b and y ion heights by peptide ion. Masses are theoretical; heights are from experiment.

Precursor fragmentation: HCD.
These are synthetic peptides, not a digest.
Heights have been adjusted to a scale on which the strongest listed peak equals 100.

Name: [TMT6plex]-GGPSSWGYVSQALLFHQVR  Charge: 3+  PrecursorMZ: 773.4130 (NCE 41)
175.119 56 y1
270.156 5 y4++
274.187 6 y2
287.192 9 b1
343.690 4 y5++
344.213 15 b2
402.246 13 y3
528.298 19 b4
539.305 21 y4
615.330 47 b5
686.373 23 y5
799.457 26 y6
801.409 20 b6
858.431 100 b7
912.541 21 y7
983.578 21 y8
1021.494 36 b8
1111.637 12 y9
1120.562 8 b9
1198.669 28 y10
1297.738 7 y11

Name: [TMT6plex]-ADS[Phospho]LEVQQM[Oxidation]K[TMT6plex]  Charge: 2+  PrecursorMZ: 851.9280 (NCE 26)
301.207 22 b1
376.276 40 y1
416.234 100 b2
523.311 10 y2
651.370 11 y3
779.428 22 y4
825.359 19 b5
878.497 11 y5
924.428 14 b6
1007.539 8 y6
1052.486 7 b7
1120.623 13 y7
1180.545 5 b8

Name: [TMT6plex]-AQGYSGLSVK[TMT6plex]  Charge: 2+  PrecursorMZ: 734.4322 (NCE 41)
301.207 78 b1
376.276 100 y1
429.266 51 b2
475.344 29 y2
486.287 41 b3
562.376 57 y3
649.351 37 b4
675.460 14 y4
732.482 30 y5
736.383 27 b5
793.404 50 b6
819.514 33 y6
906.488 43 b7
982.577 12 y7
993.520 44 b8
1039.599 28 y8
1092.589 11 b9
1167.657 13 y9

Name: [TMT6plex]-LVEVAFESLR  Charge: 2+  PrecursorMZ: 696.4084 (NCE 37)
175.119 83 y1
288.203 11 y2
343.254 85 b1
375.235 59 y3
442.323 39 b2
504.278 7 y4
571.365 71 b3
651.346 10 y5
670.434 57 b4
722.383 27 y6
741.471 100 b5
821.452 46 y7
888.539 34 b6
950.494 50 y8
1017.582 39 b7
1049.563 87 y9
1104.614 24 b8

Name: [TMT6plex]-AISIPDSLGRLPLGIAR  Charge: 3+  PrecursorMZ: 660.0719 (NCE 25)
175.119 7 y1
301.207 4 b1
313.703 1 y6++
414.291 3 b2
576.864 100 y11++
614.407 7 b4
620.367 6 b10++
626.398 5 y6
676.909 2 b11++
682.904 2 y13++
739.482 3 y7
782.962 3 y15++
826.487 29 b6
839.504 4 y16++
867.030 5 b15++
902.548 9 b16++
913.519 1 b7

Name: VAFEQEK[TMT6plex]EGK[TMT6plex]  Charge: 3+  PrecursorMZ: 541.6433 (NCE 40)
171.113 39 b2
318.181 9 b3
376.276 50 y1
433.297 68 y2
460.302 78 y4++
524.824 94 y5++
562.340 39 y3
588.853 100 y6++
653.374 79 y7++
726.909 67 y8++
762.427 46 y9++

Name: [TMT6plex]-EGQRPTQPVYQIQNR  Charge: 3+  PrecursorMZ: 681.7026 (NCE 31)
175.119 28 y1
350.701 24 b4++
359.213 9 b1
417.220 5 y3
449.751 7 b6++
509.277 25 y8++
513.780 40 b7++
562.307 7 b8++
611.841 26 b9++
658.363 9 y5
672.357 25 y11++
693.372 31 b10++
757.402 100 b11++
813.944 41 b12++
814.437 22 y13++
821.426 24 y6
842.948 36 y14++
877.973 32 b13++
920.495 9 y7
934.994 50 b14++
1017.548 63 y8
1145.606 8 y9
1343.707 21 y11

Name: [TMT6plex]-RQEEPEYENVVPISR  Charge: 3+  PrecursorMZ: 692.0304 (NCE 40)
175.119 31 y1
193.639 5 b1++
236.648 9 y4++
257.669 5 b2++
262.151 12 y2
322.190 27 b3++
375.235 7 y3
386.271 11 b1
386.711 37 b4++
435.238 22 b5++
457.259 2 y8++
472.288 100 y4
499.759 70 b6++
514.330 3 b2
571.356 47 y5
581.291 24 b7++
643.372 11 b3
645.812 49 b8++
670.425 19 y6
702.833 74 b9++
752.367 12 b10++
772.415 18 b4
784.468 34 y7
801.902 2 b11++
869.468 2 b5
913.510 19 y8
950.486 2 b14++
998.510 18 b6
1076.573 13 y9
1161.574 3 b7
1205.616 4 y10
1290.616 4 b8
1302.669 12 y11
1404.659 7 b9
1431.711 2 y12

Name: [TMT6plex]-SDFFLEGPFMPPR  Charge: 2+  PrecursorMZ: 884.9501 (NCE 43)
175.119 30 y1
272.172 10 y2
317.202 20 b1
369.224 48 y3
432.229 100 b2
500.265 12 y4
579.298 49 b3
726.366 70 b4
744.386 8 y6
801.408 52 y7
839.450 34 b5
930.450 8 y8
968.493 28 b6
1025.514 34 b7
1043.534 8 y9
1122.567 2 b8
1190.603 5 y10
1269.635 4 b9
1337.671 15 y11
1452.698 3 y12

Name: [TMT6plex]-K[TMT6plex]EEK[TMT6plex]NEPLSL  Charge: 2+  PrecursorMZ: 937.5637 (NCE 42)
132.102 2 y1
219.134 14 y2
429.271 8 y4
587.428 69 b1
658.911 78 b5++
716.471 47 b2
723.432 100 b6++
771.958 51 b7++
828.500 19 b8++
845.513 44 b3
872.016 5 b9++
1029.614 12 y7
1158.657 19 y8
1316.814 16 b5
1445.857 6 b6

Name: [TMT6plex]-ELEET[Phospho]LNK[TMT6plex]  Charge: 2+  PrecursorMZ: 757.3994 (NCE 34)
359.213 84 b1
376.276 100 y1
472.297 40 b2
490.319 46 y2
601.339 61 b3
603.403 72 y3
730.382 49 b4
1042.502 9 y6
1138.523 6 b7
1155.586 7 y7

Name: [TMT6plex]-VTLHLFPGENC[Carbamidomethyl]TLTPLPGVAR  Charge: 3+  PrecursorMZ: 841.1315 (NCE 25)
175.119 7 y1
246.156 3 y2
340.718 20 b4++
397.260 32 b5++
470.795 22 b6++
499.299 23 y5
519.321 3 b7++
543.370 7 b3
547.832 4 b8++
612.353 13 b9++
669.374 9 b10++
680.429 19 b4
709.436 59 y7
714.369 3 y13++
749.390 18 b11++
791.406 100 y15++
793.513 22 b5
799.914 12 b12++
810.483 34 y8
856.456 21 b13++
864.941 12 y16++
906.979 25 b14++
923.567 17 y9
940.582 61 b6
1012.048 7 b16++
1024.615 16 y10
1138.619 6 b19++
1184.646 10 y11
1298.688 7 y12
1484.753 4 y14
1581.805 17 y15

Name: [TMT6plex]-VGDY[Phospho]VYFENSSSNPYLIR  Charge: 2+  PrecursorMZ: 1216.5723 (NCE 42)
175.119 55 y1
288.203 9 y2
329.239 37 b1
386.260 17 b2
401.287 7 y3
501.287 100 b3
564.350 2 y4
661.403 29 y5
744.317 20 b4
775.446 5 y6
843.385 19 b5
862.478 5 y7
949.510 5 y8
1006.448 17 b6
1036.542 4 y9
1150.585 8 y10
1153.517 5 b7
1279.628 4 y11
1282.559 4 b8
1396.602 1 b9
1426.696 4 y12
1589.759 4 y13

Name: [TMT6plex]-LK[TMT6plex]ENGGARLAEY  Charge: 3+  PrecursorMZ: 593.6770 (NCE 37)
182.081 76 y1
343.254 48 b1
350.760 43 b2++
415.281 71 b3++
472.302 43 b4++
500.813 29 b5++
529.324 100 b6++
564.843 81 b7++
642.893 24 b8++
651.346 19 y5
718.888 90 y11++
779.405 38 y7
836.426 71 y8
950.469 95 y9
1079.512 76 y10